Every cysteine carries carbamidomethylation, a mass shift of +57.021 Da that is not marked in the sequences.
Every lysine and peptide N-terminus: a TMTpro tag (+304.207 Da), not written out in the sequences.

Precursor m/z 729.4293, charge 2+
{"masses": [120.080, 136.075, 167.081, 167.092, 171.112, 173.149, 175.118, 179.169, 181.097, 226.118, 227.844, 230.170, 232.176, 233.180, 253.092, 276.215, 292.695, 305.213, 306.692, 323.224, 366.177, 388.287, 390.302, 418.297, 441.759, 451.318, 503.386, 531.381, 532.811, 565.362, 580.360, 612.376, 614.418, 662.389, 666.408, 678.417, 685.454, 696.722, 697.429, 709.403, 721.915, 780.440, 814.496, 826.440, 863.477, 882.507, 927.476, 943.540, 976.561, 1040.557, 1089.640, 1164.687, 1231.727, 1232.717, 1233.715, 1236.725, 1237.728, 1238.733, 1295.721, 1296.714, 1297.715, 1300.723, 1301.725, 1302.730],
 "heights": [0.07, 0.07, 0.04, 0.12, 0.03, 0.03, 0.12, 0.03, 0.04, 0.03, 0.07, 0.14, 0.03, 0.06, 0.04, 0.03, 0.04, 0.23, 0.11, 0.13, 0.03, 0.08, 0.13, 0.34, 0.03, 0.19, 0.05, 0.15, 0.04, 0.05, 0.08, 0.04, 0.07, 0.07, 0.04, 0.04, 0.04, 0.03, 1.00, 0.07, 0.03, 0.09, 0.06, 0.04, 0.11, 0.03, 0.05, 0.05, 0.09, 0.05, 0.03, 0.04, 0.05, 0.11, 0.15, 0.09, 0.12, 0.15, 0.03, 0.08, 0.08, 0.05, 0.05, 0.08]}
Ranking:
1. LIM(+15.99)AEEK 0.80
2. LLM(+15.99)AEEK 0.20
Precursor neutral mass: 1456.844 Da
Fragment annotation under the best match:
m/z 451.318: y1
m/z 580.360: y2
m/z 709.403: y3
m/z 780.440: y4
m/z 927.476: y5
m/z 1040.557: y6
m/z 418.297: b1
m/z 531.381: b2
m/z 678.417: b3
m/z 863.477: y5-CH4SO
m/z 976.561: y6-CH4SO
m/z 614.418: b3-CH4SO
m/z 685.454: b4-CH4SO
m/z 814.496: b5-CH4SO
m/z 943.540: b6-CH4SO
m/z 390.302: a1
m/z 503.386: a2
m/z 697.429: p-CH4SO++
m/z 305.213: intact tag

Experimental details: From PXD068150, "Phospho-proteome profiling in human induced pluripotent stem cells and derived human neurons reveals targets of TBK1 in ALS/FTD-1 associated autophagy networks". Origin (species): Homo sapiens. The sample: method: TMTpro 18-plex, Orbitrap HCD MS2. Proteins were cut into peptides with trypsin. Fragmentation by HCD.